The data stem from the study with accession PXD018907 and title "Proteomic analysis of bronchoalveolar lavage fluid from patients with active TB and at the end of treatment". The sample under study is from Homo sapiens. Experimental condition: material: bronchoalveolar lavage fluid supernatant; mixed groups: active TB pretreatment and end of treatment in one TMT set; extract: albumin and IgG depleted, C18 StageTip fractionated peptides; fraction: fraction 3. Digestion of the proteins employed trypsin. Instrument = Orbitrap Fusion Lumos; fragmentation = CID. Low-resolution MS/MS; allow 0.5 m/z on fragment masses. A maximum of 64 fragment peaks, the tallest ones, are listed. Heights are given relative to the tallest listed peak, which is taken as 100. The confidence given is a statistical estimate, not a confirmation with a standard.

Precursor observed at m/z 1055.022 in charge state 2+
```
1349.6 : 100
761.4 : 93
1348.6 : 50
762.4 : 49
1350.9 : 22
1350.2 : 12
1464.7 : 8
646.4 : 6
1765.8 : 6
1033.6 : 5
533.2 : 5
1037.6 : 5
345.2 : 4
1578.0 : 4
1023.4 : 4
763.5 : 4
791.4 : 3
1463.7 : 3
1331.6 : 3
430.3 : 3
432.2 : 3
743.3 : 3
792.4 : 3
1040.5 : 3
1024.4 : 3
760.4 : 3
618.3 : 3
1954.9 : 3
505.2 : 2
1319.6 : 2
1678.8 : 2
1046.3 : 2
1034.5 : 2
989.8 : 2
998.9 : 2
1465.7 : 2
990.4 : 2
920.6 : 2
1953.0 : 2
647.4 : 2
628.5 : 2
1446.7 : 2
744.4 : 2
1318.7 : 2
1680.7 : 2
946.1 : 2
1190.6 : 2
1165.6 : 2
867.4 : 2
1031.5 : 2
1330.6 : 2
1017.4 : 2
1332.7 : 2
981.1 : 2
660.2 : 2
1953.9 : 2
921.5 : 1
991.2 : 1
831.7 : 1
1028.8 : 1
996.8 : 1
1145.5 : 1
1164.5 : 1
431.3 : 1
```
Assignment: (tmt)-DSTLDPSLMEMTEAALR
Posterior probability: 0.99
Modified residues: a TMT 6/10/11-plex tag on the N-terminus | Calculated mass: 2108.0332 Da | Share of listed intensity explained: 52% | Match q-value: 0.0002 | Protein match: Alkaline phosphatase, placental type (ALPP, P05187) | Location: 303-319 | Species: Homo sapiens | Observed mass: 2108.029 Da | Residues whose order the peaks leave open: P6-M9, M11-E13, A14-R17
Ions assigned:
* 345.2 = b1
* 430.3 = y4
* 432.2 = b2
* 505.2 = a3
* 533.2 = b3
* 618.3 = a4
* 646.4 = b4
* 647.4 = b4 M+1
* 743.3 = b5-H2O
* 761.4 = b5
* 762.4 = b5 M+1
* 791.4 = y7
* 920.6 = y8
* 921.5 = y8 M+1
* 1040.5 = b8-H2O
* 1318.7 = b10
* 1330.6 = y12-H2O
* 1331.6 = y12-NH3
* 1332.7 = y12-NH3 M+1
* 1348.6 = y12
* 1463.7 = y13